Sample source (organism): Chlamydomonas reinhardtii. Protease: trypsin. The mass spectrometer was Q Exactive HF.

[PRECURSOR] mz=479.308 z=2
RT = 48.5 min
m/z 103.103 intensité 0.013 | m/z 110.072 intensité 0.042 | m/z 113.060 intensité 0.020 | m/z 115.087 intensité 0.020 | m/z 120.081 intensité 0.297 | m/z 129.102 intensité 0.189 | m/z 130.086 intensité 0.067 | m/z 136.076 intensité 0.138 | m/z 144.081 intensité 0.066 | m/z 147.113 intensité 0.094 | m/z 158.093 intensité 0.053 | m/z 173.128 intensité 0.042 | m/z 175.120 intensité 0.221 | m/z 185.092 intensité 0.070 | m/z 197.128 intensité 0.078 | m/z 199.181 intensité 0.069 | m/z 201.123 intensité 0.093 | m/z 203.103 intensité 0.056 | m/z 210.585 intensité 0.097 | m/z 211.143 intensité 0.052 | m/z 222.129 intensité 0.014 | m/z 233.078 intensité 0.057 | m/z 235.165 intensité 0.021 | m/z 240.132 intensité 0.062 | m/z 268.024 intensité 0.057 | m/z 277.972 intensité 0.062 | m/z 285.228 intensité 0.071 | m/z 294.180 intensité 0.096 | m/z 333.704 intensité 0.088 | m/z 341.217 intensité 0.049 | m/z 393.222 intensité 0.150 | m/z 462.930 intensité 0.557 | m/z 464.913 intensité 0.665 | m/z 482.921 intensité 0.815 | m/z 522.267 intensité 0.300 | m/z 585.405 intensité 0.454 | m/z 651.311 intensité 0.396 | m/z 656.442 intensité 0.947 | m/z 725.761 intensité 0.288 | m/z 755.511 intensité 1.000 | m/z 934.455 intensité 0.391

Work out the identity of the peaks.
y1 at 175.120, y5 at 585.405, y6 at 656.442, y7 at 755.511, b2 at 203.103, y1-NH3 at 158.093, b2-H2O at 185.092

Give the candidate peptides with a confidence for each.
* TTVALALLR - 98%

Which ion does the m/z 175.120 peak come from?
m/z 175.120 corresponds to y1, i.e. the last residue (R), charge 1+.

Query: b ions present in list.
b2.

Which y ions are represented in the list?
y1, y5, y6 and y7.

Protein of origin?
3'-5' exonuclease domain-containing protein (CHLRE_16g672100v5, A0A2K3CVN6), residues 783 to 791.